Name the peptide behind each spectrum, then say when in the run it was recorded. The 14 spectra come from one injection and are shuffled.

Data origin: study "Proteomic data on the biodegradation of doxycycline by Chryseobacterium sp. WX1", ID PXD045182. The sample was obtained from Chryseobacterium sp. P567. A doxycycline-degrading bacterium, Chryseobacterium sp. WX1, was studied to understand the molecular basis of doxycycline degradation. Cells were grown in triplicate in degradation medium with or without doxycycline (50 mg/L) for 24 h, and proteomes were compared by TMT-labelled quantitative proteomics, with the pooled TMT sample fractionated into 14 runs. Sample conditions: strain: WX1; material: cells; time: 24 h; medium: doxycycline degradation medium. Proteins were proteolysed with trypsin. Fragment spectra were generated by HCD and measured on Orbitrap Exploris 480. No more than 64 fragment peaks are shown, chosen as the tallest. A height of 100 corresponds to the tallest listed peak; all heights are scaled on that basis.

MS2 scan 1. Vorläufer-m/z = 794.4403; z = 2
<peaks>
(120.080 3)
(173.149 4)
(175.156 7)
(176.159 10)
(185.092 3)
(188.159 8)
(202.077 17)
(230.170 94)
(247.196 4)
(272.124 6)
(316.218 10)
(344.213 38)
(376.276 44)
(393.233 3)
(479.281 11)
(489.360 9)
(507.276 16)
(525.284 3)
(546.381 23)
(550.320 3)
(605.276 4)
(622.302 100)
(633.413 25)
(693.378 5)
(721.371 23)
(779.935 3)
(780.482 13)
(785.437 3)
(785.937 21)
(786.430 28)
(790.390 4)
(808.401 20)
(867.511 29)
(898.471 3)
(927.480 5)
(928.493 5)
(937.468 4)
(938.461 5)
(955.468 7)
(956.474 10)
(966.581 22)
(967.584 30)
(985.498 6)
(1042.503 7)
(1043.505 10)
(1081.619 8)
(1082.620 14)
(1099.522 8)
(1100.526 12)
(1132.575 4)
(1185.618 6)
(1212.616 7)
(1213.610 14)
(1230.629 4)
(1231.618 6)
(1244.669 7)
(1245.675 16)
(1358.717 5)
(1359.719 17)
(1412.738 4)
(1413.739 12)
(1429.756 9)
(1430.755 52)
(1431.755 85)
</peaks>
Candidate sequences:
1. [+229.1629]-NYDVSFSGLK[+229.1629] (secure)
Labelled peaks: 376.276 y(1); 489.360 y(2); 546.381 y(3); 633.413 y(4); 780.482 y(5); 867.511 y(6); 966.581 y(7); 1244.669 y(9); 344.213 b(1); 507.276 b(2); 622.302 b(3); 721.371 b(4); 808.401 b(5); 955.468 b(6); 1042.503 b(7); 1099.522 b(8); 1212.616 b(9); 605.276 b(3)-NH3; 790.390 b(5)-H2O; 937.468 b(6)-H2O; 316.218 a(1); 479.281 a(2); 693.378 a(4); 927.480 a(6); 785.437 precursor-H2O(2+); 120.080 imm. F; 230.170 intact tag
Retention time: 33.6 min

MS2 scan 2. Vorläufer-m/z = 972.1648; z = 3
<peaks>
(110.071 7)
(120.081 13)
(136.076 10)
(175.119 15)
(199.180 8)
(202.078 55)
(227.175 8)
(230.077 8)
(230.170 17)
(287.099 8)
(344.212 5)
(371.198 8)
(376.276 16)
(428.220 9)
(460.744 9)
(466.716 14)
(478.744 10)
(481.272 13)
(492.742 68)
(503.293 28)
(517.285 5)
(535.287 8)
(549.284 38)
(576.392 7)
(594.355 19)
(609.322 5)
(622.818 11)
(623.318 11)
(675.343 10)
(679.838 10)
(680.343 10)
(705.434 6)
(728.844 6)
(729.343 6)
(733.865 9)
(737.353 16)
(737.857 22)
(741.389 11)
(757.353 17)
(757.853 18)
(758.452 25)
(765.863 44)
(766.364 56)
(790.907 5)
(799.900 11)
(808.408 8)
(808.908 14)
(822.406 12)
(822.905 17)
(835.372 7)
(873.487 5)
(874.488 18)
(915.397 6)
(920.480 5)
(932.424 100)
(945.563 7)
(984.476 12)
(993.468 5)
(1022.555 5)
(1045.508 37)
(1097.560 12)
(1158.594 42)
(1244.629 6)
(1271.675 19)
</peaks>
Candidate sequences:
1. [+229.1629]-NHLM[+15.9949]NELFNDGLIILPC[+57.0215]GDQSLR (secure)
Labelled peaks: 175.119 y(1); 503.293 y(4); 675.343 y(6); 835.372 y(7); 932.424 y(8); 466.716 y(8)(2+); 1045.508 y(9); 1158.594 y(10); 1271.675 y(11); 344.212 b(1); 481.272 b(2); 594.355 b(3); 741.389 b(4); 371.198 b(4)(2+); 428.220 b(5)(2+); 984.476 b(6); 492.742 b(6)(2+); 1097.560 b(7); 549.284 b(7)(2+); 1244.629 b(8); 622.818 b(8)(2+); 679.838 b(9)(2+); 737.353 b(10)(2+); 765.863 b(11)(2+); 822.406 b(12)(2+); 915.397 y(8)-NH3; 920.480 b(6)-CH4SO; 728.844 b(10)-NH3(2+); 757.353 b(11)-NH3(2+); 199.180 int(LI-CO); 227.175 int(LI); 230.077 int(ND); 287.099 int(NDG); 110.071 imm. H; 120.081 imm. F; 230.170 intact tag; 623.318 b(8)(2+)+i; 680.343 b(9)(2+)+i; 729.343 b(10)-NH3(2+)+i; 737.857 b(10)(2+)+i; 757.853 b(11)-NH3(2+)+i; 766.364 b(11)(2+)+i; 822.905 b(12)(2+)+i
Retention time: 40.8 min

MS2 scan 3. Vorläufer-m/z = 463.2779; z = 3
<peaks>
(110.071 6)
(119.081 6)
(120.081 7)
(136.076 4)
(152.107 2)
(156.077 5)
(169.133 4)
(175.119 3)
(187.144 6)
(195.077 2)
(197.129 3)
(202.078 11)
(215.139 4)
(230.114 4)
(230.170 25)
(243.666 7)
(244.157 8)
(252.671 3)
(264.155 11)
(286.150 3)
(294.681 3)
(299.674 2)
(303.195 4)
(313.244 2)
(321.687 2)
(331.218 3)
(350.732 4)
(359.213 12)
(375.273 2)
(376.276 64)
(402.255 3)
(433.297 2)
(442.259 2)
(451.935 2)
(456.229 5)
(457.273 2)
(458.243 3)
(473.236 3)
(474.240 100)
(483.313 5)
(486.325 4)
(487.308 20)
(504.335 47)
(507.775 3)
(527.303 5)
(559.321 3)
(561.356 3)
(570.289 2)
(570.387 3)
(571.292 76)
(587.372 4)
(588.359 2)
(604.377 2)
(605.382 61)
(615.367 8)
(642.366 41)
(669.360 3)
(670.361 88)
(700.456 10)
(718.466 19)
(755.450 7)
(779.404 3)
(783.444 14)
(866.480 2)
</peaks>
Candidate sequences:
1. [+229.1629]-EDPVLTQK[+229.1629] (secure)
Labelled peaks: 376.276 y(1); 504.335 y(2); 252.671 y(2)(2+); 605.382 y(3); 303.195 y(3)(2+); 718.466 y(4); 359.213 b(1); 474.240 b(2); 571.292 b(3); 670.361 b(4); 783.444 b(5); 486.325 y(2)-H2O; 487.308 y(2)-NH3; 244.157 y(2)-NH3(2+); 587.372 y(3)-H2O; 588.359 y(3)-NH3; 294.681 y(3)-NH3(2+); 700.456 y(4)-H2O; 350.732 y(4)-H2O(2+); 456.229 b(2)-H2O; 866.480 b(6)-H2O; 331.218 a(1); 642.366 a(4); 755.450 a(5); 457.273 precursor-H2O(3+); 169.133 int(PV-CO); 187.144 int(LT-CO); 197.129 int(PV); 215.139 int(LT); 230.114 int(TQ); 230.170 intact tag
Retention time: 23.9 min

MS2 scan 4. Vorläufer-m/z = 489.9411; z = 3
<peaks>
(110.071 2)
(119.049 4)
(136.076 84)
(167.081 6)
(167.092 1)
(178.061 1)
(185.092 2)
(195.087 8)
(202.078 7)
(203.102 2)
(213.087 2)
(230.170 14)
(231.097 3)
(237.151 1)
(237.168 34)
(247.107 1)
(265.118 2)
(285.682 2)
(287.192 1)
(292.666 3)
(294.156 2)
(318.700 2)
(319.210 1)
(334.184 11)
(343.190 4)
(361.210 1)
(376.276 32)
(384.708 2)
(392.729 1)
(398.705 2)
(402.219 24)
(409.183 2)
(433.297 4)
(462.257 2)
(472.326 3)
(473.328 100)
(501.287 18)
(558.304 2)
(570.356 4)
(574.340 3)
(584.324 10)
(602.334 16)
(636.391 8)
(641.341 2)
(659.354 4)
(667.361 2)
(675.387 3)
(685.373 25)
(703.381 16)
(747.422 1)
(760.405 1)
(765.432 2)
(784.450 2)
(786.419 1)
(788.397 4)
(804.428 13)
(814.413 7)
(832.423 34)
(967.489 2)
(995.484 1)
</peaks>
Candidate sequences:
1. [+229.1629]-GDVTTEYPK[+229.1629] (secure)
Labelled peaks: 376.276 y(1); 473.328 y(2); 237.168 y(2)(2+); 636.391 y(3); 318.700 y(3)(2+); 765.432 y(4); 287.192 b(1); 402.219 b(2); 501.287 b(3); 602.334 b(4); 703.381 b(5); 832.423 b(6); 995.484 b(7); 747.422 y(4)-H2O; 584.324 b(4)-H2O; 685.373 b(5)-H2O; 814.413 b(6)-H2O; 574.340 a(4); 675.387 a(5); 804.428 a(6); 967.489 a(7); 185.092 int(TT-H2O); 203.102 int(TT); 213.087 int(TE-H2O); 231.097 int(TE); 136.076 imm. Y; 230.170 intact tag
Retention time: 21.4 min

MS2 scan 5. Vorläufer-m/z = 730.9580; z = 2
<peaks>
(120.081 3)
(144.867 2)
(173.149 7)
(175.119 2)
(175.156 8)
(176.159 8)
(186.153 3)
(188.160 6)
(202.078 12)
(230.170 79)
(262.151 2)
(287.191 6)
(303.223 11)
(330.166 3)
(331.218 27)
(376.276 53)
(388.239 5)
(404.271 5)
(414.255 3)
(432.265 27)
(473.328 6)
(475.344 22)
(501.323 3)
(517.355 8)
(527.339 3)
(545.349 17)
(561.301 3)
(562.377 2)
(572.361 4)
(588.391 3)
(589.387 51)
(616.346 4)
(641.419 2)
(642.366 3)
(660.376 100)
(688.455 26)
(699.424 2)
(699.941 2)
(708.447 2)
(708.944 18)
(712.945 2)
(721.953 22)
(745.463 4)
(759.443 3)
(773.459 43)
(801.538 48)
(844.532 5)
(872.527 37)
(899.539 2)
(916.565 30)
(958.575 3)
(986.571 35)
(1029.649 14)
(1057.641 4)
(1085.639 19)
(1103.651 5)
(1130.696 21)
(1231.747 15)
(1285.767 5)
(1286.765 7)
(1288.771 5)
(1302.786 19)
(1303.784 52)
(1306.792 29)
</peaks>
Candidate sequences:
1. [+229.1629]-TTIDLVNVK[+229.1629] (secure)
Labelled peaks: 376.276 y(1); 475.344 y(2); 589.387 y(3); 688.455 y(4); 801.538 y(5); 916.565 y(6); 1029.649 y(7); 1130.696 y(8); 331.218 b(1); 432.265 b(2); 545.349 b(3); 660.376 b(4); 773.459 b(5); 872.527 b(6); 986.571 b(7); 1085.639 b(8); 572.361 y(3)-NH3; 899.539 y(6)-NH3; 414.255 b(2)-H2O; 527.339 b(3)-H2O; 642.366 b(4)-H2O; 303.223 a(1); 404.271 a(2); 517.355 a(3); 745.463 a(5); 844.532 a(6); 958.575 a(7); 1057.641 a(8); 721.953 precursor-H2O(2+); 330.166 int(TID); 230.170 intact tag
Retention time: 33.4 min

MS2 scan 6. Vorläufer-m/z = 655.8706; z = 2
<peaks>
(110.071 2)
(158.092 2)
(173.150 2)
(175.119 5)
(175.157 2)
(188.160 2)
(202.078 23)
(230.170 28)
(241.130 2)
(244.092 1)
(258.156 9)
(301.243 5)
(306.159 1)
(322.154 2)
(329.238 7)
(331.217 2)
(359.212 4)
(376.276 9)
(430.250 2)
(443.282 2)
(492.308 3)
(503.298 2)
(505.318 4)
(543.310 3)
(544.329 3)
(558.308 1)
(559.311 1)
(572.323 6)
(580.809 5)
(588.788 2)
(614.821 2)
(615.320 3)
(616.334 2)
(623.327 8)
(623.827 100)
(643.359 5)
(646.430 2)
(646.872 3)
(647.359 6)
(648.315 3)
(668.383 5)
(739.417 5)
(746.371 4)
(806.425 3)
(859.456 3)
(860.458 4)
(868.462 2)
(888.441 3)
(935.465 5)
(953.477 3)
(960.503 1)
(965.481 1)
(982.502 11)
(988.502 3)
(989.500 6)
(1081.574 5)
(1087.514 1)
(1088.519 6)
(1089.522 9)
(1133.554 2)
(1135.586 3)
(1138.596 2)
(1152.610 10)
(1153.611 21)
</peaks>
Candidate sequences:
1. [+229.1629]-VNEAYEK[+229.1629] (secure)
Labelled peaks: 376.276 y(1); 505.318 y(2); 668.383 y(3); 739.417 y(4); 868.462 y(5); 982.502 y(6); 329.238 b(1); 443.282 b(2); 572.323 b(3); 643.359 b(4); 806.425 b(5); 935.465 b(6); 965.481 y(6)-NH3; 301.243 a(1); 544.329 a(3); 646.872 precursor-H2O(2+); 647.359 precursor-NH3(2+); 230.170 intact tag
Retention time: 19.9 min

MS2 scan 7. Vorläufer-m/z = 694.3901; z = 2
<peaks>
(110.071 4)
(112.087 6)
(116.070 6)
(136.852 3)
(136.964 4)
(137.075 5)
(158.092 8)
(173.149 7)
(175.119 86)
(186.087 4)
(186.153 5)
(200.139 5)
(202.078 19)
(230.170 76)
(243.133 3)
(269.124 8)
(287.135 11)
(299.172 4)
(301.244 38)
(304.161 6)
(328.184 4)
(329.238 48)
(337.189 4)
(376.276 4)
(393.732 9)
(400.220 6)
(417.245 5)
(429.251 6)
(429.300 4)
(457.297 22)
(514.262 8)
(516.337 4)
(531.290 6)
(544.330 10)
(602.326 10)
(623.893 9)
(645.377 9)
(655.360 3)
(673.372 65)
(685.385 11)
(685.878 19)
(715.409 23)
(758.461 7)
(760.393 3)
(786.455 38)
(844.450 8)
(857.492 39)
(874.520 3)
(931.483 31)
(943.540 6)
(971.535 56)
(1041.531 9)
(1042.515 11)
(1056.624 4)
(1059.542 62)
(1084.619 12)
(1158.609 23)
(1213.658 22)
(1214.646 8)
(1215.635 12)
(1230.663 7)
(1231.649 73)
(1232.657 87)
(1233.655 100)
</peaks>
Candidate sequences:
1. [+229.1629]-VQSEIANIER (secure)
Labelled peaks: 175.119 y(1); 304.161 y(2); 417.245 y(3); 531.290 y(4); 602.326 y(5); 715.409 y(6); 844.450 y(7); 931.483 y(8); 1059.542 y(9); 329.238 b(1); 457.297 b(2); 544.330 b(3); 673.372 b(4); 786.455 b(5); 857.492 b(6); 971.535 b(7); 1084.619 b(8); 1213.658 b(9); 158.092 y(1)-NH3; 287.135 y(2)-NH3; 400.220 y(3)-NH3; 514.262 y(4)-NH3; 1041.531 y(9)-H2O; 1042.515 y(9)-NH3; 655.360 b(4)-H2O; 301.244 a(1); 429.300 a(2); 516.337 a(3); 645.377 a(4); 758.461 a(5); 943.540 a(7); 1056.624 a(8); 685.385 precursor-H2O(2+); 685.878 precursor-NH3(2+); 186.087 int(AN); 243.133 int(EI); 299.172 int(IAN); 112.087 imm. R-NH3; 230.170 intact tag
Retention time: 26.5 min

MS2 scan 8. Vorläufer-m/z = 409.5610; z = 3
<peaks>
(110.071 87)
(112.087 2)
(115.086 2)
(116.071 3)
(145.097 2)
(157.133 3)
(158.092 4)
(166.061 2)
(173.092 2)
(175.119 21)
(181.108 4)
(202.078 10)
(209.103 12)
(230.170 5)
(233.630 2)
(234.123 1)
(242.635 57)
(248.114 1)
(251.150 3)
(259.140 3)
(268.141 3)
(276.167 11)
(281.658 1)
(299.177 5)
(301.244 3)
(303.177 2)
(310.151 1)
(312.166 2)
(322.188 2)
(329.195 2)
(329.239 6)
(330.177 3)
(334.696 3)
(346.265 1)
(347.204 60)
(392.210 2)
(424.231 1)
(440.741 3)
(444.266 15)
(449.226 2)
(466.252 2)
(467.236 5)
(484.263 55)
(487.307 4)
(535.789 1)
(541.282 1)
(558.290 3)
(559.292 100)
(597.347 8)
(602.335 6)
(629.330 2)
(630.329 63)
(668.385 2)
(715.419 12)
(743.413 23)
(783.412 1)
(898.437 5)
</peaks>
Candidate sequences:
1. [+229.1629]-VDDALHATR (secure)
Labelled peaks: 175.119 y(1); 276.167 y(2); 347.204 y(3); 484.263 y(4); 242.635 y(4)(2+); 597.347 y(5); 299.177 y(5)(2+); 668.385 y(6); 334.696 y(6)(2+); 783.412 y(7); 392.210 y(7)(2+); 898.437 y(8); 329.239 b(1); 444.266 b(2); 559.292 b(3); 630.329 b(4); 743.413 b(5); 440.741 b(6)(2+); 158.092 y(1)-NH3; 259.140 y(2)-NH3; 329.195 y(3)-H2O; 330.177 y(3)-NH3; 466.252 y(4)-H2O; 467.236 y(4)-NH3; 233.630 y(4)-H2O(2+); 234.123 y(4)-NH3(2+); 541.282 b(3)-H2O; 301.244 a(1); 602.335 a(4); 715.419 a(5); 145.097 int(AT-CO); 173.092 int(AT); 181.108 int(HA-CO); 209.103 int(HA); 251.150 int(LH); 310.151 int(HAT); 322.188 int(ALH); 110.071 imm. H; 112.087 imm. R-NH3; 230.170 intact tag
Retention time: 16.9 min

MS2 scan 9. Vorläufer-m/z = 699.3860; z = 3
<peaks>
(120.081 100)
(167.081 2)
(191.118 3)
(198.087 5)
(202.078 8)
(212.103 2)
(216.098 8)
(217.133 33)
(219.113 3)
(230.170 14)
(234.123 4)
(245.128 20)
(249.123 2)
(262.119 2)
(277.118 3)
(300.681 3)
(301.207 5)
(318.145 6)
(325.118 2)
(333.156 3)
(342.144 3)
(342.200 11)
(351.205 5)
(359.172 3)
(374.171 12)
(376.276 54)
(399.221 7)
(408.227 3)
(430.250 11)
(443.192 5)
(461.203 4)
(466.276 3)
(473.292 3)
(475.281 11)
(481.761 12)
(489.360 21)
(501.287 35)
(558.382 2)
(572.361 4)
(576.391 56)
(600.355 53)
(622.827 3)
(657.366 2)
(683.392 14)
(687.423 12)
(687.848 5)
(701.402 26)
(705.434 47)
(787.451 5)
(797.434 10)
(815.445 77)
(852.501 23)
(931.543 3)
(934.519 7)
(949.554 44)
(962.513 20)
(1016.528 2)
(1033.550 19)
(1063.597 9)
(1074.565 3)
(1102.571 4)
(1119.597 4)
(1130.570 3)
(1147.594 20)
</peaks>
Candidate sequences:
1. [+229.1629]-AEAVTNFANPFESIK[+229.1629] (secure)
Labelled peaks: 376.276 y(1); 489.360 y(2); 576.391 y(3); 705.434 y(4); 852.501 y(5); 949.554 y(6); 475.281 y(6)(2+); 1063.597 y(7); 301.207 b(1); 430.250 b(2); 501.287 b(3); 600.355 b(4); 701.402 b(5); 815.445 b(6); 962.513 b(7); 1033.550 b(8); 1147.594 b(9); 558.382 y(3)-H2O; 687.423 y(4)-H2O; 931.543 y(6)-H2O; 466.276 y(6)-H2O(2+); 683.392 b(5)-H2O; 797.434 b(6)-H2O; 1016.528 b(8)-NH3; 1130.570 b(9)-NH3; 473.292 a(3); 572.361 a(4); 787.451 a(6); 934.519 a(7); 1119.597 a(9); 191.118 int(FA-CO); 198.087 int(TN-H2O); 212.103 int(NP); 216.098 int(TN); 217.133 int(PF-CO); 219.113 int(FA); 234.123 int(NF-CO); 245.128 int(PF); 249.123 int(FE-CO); 262.119 int(NF); 277.118 int(FE); 333.156 int(NFA); 359.172 int(NPF); 374.171 int(PFE); 461.203 int(PFES); 120.081 imm. F; 230.170 intact tag
Retention time: 40.3 min

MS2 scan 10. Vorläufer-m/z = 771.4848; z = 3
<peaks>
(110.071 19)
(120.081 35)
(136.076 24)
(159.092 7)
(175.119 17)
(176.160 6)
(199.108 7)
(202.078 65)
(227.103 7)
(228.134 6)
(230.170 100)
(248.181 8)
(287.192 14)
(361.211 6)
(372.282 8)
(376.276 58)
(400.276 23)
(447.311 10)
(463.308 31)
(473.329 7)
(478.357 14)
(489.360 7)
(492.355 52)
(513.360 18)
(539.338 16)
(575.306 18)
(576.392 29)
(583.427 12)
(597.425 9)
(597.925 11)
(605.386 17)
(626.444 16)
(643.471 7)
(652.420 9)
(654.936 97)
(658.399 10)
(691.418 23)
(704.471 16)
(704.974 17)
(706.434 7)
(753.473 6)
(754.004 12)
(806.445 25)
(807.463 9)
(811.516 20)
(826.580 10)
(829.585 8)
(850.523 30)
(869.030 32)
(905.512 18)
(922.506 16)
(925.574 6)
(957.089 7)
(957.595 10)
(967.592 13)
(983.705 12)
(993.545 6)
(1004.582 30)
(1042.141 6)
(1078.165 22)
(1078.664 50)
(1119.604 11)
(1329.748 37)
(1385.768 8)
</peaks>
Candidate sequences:
1. [+229.1629]-GIILK[+229.1629]PIDVVDDISK[+229.1629] (secure)
Labelled peaks: 376.276 y(1); 463.308 y(2); 576.392 y(3); 691.418 y(4); 806.445 y(5); 905.512 y(6); 1004.582 y(7); 1119.604 y(8); 1329.748 y(10); 957.089 y(13)(2+); 287.192 b(1); 400.276 b(2); 513.360 b(3); 626.444 b(4); 983.705 b(5); 492.355 b(5)(2+); 597.425 b(7)(2+); 654.936 b(8)(2+); 704.471 b(9)(2+); 754.004 b(10)(2+); 811.516 b(11)(2+); 869.030 b(12)(2+); 925.574 b(13)(2+); 372.282 a(2); 230.170 intact tag; 597.925 b(7)(2+)+i; 704.974 b(9)(2+)+i; 957.595 y(13)(2+)+i
Retention time: 42.0 min

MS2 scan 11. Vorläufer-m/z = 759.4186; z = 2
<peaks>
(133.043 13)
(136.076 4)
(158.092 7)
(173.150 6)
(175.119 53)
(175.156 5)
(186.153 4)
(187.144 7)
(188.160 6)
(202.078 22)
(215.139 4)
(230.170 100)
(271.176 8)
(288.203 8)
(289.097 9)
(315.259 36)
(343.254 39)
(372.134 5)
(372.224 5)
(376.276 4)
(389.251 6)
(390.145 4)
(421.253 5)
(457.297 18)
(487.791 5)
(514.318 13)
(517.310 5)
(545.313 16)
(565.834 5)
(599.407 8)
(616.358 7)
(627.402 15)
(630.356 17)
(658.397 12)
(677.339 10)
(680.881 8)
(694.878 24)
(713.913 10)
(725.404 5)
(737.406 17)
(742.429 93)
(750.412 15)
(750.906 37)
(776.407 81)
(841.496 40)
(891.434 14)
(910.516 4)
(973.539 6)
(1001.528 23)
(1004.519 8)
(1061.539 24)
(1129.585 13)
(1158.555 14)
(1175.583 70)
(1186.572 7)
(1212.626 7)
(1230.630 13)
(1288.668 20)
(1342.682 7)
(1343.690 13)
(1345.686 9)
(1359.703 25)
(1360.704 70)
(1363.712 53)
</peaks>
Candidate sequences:
1. [+229.1629]-INGLDVC[+57.0215]QTIR (secure)
Labelled peaks: 175.119 y(1); 288.203 y(2); 389.251 y(3); 517.310 y(4); 677.339 y(5); 776.407 y(6); 891.434 y(7); 1004.519 y(8); 1061.539 y(9); 1175.583 y(10); 343.254 b(1); 457.297 b(2); 514.318 b(3); 627.402 b(4); 742.429 b(5); 841.496 b(6); 1001.528 b(7); 1129.585 b(8); 1230.630 b(9); 158.092 y(1)-NH3; 271.176 y(2)-NH3; 372.224 y(3)-NH3; 1158.555 y(10)-NH3; 725.404 b(5)-NH3; 1212.626 b(9)-H2O; 315.259 a(1); 599.407 a(4); 973.539 a(7); 750.412 precursor-H2O(2+); 750.906 precursor-NH3(2+); 187.144 int(TI-CO); 215.139 int(TI); 289.097 int(C[+57.0215]Q); 372.134 int(C[+57.0215]QT-H2O); 390.145 int(C[+57.0215]QT); 133.043 imm. C(cam); 230.170 intact tag
Retention time: 30.7 min

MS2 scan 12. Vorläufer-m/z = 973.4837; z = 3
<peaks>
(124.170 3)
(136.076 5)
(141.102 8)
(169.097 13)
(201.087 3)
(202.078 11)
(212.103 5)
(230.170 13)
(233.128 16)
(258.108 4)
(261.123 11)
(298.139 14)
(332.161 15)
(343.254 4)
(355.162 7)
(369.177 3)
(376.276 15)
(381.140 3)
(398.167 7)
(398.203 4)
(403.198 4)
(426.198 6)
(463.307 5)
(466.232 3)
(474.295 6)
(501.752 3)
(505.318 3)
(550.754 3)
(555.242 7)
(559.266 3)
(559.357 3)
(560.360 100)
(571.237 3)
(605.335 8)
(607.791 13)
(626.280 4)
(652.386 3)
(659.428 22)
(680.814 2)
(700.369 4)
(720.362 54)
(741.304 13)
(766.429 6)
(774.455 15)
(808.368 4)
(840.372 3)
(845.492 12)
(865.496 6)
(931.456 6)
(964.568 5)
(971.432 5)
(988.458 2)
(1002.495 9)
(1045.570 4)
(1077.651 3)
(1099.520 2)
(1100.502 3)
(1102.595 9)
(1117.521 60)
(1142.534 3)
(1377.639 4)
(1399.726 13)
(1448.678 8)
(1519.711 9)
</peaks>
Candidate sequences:
1. [+229.1629]-LMMDPNADPYAAPAEGAEADVPSK[+229.1629] (secure)
Labelled peaks: 376.276 y(1); 463.307 y(2); 560.360 y(3); 659.428 y(4); 774.455 y(5); 845.492 y(6); 1045.570 y(8); 1102.595 y(9); 1399.726 y(12); 700.369 y(12)(2+); 343.254 b(1); 474.295 b(2); 605.335 b(3); 720.362 b(4); 931.456 b(6); 1002.495 b(7); 1117.521 b(8); 1377.639 b(10); 1448.678 b(11); 1519.711 b(12); 1099.520 b(8)-H2O; 1100.502 b(8)-NH3; 141.102 int(AP-CO); 169.097 int(AP); 201.087 int(AE); 212.103 int(PN); 233.128 int(PY-CO); 258.108 int(AEG); 261.123 int(PY); 298.139 int(PAE); 332.161 int(PYA); 355.162 int(PAEG); 369.177 int(APAE); 398.167 int(DPNA); 403.198 int(PYAA); 426.198 int(PAEGA); 555.242 int(PAEGAE); 136.076 imm. Y; 230.170 intact tag
Retention time: 35.8 min

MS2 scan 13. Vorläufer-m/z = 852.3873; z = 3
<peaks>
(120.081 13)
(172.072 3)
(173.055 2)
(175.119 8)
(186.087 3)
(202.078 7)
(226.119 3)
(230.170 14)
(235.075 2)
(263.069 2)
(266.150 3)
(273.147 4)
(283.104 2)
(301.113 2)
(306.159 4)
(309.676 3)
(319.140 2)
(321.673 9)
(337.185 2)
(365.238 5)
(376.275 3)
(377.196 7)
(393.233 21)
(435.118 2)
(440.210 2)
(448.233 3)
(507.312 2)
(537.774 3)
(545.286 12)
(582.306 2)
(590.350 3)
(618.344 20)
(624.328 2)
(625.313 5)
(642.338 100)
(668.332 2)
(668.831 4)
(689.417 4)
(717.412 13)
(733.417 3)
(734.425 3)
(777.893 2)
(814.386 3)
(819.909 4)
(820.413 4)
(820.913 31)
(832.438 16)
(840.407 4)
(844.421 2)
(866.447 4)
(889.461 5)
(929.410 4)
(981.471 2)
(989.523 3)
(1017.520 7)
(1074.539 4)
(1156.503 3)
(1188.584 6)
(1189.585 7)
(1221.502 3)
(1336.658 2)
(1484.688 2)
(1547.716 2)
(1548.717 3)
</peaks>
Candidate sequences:
1. [+229.1629]-YPQVDGQGNFGSM[+15.9949]DGDPPAAMR (secure)
Labelled peaks: 175.119 y(1); 306.159 y(2); 377.196 y(3); 448.233 y(4); 545.286 y(5); 273.147 y(5)(2+); 642.338 y(6); 321.673 y(6)(2+); 814.386 y(8); 929.410 y(9); 393.233 b(1); 618.344 b(3); 717.412 b(4); 832.438 b(5); 889.461 b(6); 1017.520 b(7); 1074.539 b(8); 1188.584 b(9); 625.313 y(6)-NH3; 1156.503 y(12)-CH4SO; 365.238 a(1); 590.350 a(3); 689.417 a(4); 989.523 a(7); 172.072 int(GN); 173.055 int(DG); 186.087 int(GQ); 226.119 int(PQ); 235.075 int(SM[+15.9949]); 263.069 int(M[+15.9949]D); 266.150 int(PPA); 301.113 int(DGQ); 319.140 int(GNF); 337.185 int(PPAA); 435.118 int(M[+15.9949]DGD); 440.210 int(PQVD); 120.081 imm. F; 230.170 intact tag; 1189.585 b(9)+i
Retention time: 27.5 min

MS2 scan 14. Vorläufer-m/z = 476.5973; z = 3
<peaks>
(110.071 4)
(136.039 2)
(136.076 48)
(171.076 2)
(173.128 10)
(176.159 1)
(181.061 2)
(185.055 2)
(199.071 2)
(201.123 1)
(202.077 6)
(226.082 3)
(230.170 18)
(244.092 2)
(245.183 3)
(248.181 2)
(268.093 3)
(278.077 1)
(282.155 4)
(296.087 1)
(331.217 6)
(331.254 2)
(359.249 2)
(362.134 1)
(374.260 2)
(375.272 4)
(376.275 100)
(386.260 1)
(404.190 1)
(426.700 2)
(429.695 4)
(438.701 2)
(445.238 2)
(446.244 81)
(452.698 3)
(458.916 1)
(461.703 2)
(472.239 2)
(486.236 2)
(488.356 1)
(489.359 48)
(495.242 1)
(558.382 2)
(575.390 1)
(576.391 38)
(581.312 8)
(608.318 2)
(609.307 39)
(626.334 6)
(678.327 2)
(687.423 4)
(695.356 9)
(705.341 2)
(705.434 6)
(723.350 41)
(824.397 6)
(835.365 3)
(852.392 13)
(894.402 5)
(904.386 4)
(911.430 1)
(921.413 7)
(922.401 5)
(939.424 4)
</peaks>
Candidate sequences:
1. [+229.1629]-TDYNESLK[+229.1629] (secure)
Labelled peaks: 376.275 y(1); 489.359 y(2); 245.183 y(2)(2+); 576.391 y(3); 705.434 y(4); 331.217 b(1); 446.244 b(2); 609.307 b(3); 723.350 b(4); 852.392 b(5); 939.424 b(6); 359.249 y(1)-NH3; 558.382 y(3)-H2O; 687.423 y(4)-H2O; 705.341 b(4)-H2O; 835.365 b(5)-NH3; 921.413 b(6)-H2O; 922.401 b(6)-NH3; 581.312 a(3); 695.356 a(4); 824.397 a(5); 911.430 a(6); 173.128 int(SL-CO); 201.123 int(SL); 226.082 int(NE-H2O); 244.092 int(NE); 136.076 imm. Y; 230.170 intact tag
Retention time: 21.3 min